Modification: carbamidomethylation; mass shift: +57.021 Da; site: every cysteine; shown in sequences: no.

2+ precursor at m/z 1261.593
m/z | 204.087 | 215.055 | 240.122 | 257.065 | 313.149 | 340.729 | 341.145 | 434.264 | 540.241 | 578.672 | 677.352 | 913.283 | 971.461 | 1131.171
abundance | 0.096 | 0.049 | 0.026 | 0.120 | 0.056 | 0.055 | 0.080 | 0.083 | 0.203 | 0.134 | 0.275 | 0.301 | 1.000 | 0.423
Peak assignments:
313.149 → a4
341.145 → b4
434.264 → y4
540.241 → b6
677.352 → y7
971.461 → b10
Ranking: {"[Gln->pyro-Glu]-QSAAQAGFNLIDSNSATWGADLSSK": "tentative"}
Neutral mass: 2521.171 Da

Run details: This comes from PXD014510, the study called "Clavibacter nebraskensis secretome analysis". Sample species: Clavibacter nebraskensis NCPPB 2581. Digestion: trypsin. Acquisition instrument: Q Exactive.